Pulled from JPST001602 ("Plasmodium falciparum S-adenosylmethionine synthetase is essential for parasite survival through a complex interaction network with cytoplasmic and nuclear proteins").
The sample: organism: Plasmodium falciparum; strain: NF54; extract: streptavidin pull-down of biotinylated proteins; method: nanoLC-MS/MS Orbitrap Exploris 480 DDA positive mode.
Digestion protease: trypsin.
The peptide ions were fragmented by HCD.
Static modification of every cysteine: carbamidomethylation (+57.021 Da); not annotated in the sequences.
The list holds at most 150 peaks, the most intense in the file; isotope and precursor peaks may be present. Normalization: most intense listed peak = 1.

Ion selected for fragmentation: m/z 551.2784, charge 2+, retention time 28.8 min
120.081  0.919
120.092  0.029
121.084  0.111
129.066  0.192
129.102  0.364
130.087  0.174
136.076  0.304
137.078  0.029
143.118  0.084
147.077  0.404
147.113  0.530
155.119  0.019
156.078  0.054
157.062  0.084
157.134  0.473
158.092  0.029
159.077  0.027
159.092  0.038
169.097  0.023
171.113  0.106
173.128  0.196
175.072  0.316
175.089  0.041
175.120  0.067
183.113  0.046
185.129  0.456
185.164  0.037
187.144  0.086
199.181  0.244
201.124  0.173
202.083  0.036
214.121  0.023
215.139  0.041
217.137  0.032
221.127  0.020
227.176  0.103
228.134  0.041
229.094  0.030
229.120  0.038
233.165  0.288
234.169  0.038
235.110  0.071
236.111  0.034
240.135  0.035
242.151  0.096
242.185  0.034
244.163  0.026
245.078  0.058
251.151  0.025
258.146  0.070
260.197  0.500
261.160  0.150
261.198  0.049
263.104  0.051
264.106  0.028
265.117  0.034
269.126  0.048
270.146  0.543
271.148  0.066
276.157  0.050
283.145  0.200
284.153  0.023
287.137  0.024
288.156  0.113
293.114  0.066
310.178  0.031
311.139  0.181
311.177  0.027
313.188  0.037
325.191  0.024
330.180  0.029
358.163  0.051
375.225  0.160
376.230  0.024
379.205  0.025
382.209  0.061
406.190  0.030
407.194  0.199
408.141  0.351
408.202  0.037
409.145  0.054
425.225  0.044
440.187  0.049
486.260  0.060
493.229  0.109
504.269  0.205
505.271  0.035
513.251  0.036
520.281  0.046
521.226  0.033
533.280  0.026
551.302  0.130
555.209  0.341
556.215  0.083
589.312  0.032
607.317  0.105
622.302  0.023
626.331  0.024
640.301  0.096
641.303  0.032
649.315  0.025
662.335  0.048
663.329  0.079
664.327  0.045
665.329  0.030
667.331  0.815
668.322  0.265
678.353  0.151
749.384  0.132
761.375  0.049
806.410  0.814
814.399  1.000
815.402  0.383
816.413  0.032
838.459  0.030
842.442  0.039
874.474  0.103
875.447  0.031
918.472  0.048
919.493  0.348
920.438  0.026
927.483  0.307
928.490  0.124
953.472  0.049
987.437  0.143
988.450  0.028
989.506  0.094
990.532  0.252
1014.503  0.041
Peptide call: SSLFYEDIK
Est. probability: 99%
Alternative assignments: none in contention
Molecular formula: C51H76N10O17
Calculated monoisotopic mass: 1100.5390 Da
Matched intensity: 59%
Cleavages seen: 7 of 8
Neutral mass: 1100.542 Da
Annotated peaks: 120.081 = F immonium, 121.084 = F immonium iso1, 129.102 = y1-H2O+, 130.087 = y1-NH3+, 136.076 = Y immonium, 137.078 = Y immonium iso1, 147.077 = a2+, 147.113 = y1+, 157.062 = b2-H2O+, 173.128 = SL-CO internal, 175.072 = b2+, 183.113 = SL-H2O internal, 201.124 = SL internal, 229.120 = DI internal, 233.165 = LF-CO internal, 234.169 = LF-CO internal iso1, 242.185 = y2-H2O+, 245.078 = ED internal, 260.197 = y2+, 261.160 = LF internal, 261.198 = y2+ iso1, 265.117 = YE-CO internal, 270.146 = b3-H2O+, 271.148 = b3-H2O+ iso1, 283.145 = FY-CO internal, 288.156 = b3+, 293.114 = YE internal, 311.139 = FY internal, 358.163 = EDI internal, 375.225 = y3+, 376.230 = y3+ iso1, 408.141 = YED internal, 409.145 = YED internal iso1, 486.260 = y4-H2O+, 504.269 = y4+, 505.271 = y4+ iso1, 521.226 = YEDI internal, 555.209 = FYED internal, 556.215 = FYED internal iso1, 649.315 = y5-H2O+, 667.331 = y5+, 814.399 = y6+, 815.402 = y6+ iso1, 927.483 = y7+, 928.490 = y7+ iso1